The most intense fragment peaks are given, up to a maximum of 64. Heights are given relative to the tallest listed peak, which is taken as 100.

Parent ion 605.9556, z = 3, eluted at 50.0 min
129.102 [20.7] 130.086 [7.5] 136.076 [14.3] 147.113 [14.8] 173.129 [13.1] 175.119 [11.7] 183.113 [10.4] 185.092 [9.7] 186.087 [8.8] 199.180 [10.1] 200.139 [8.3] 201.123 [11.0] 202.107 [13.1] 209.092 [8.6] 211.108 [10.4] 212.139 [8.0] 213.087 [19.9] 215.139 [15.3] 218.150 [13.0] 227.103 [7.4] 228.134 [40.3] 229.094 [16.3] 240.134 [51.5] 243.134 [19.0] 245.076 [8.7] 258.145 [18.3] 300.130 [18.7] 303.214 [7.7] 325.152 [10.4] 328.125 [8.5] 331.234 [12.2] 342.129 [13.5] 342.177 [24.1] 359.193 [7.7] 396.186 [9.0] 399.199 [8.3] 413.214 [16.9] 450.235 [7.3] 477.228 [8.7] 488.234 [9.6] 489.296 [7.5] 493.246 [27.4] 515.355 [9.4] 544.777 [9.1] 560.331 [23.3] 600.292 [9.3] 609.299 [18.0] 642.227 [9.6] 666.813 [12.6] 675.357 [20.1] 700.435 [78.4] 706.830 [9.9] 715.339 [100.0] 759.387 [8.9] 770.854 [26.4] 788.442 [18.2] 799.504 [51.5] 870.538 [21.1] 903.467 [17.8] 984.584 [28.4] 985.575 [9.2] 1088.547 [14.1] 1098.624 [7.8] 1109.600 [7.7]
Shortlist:
- GSIEPDEGQDLDAWRK - firm, 99%
PTMs: none | Matched intensity: 38% | Bonds covered: 12 of 15 | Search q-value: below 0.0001 | Species: Ectocarpus siliculosus
Identified fragments:
129.102: y1-H2O
130.086: y1-NH3
147.113: y1
240.134: b3-H2O
258.145: b3
303.214: y2
342.129: int(EPD)
489.296: y3
544.777: y9^2
560.331: y4
600.292: y10-H2O^2
609.299: y10^2
666.813: y11^2
675.357: y5
706.830: y12-NH3^2
715.339: y12^2
770.854: y13-H2O^2
788.442: y6
903.467: y7
1088.547: y9
Probable co-eluting peptide: INNAVGQALLAK (2+), giving y2 218.150, b2 228.134, y3 331.234, b3 342.177, b4 413.214, y5 515.355, y7 700.435, y8 799.504, y9 870.538, y10 984.584, y11 1098.624

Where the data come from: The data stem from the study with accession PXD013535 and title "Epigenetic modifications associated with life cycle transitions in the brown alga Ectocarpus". Source species: Ectocarpus siliculosus. Sample conditions: strain: Ec32; material: histones from isolated nuclei; extract: acid-extracted histones, SDS-PAGE gel band, protease digest. The sample was digested using trypsin. The instrument in this experiment was Q Exactive HF-X; ions were fragmented by HCD.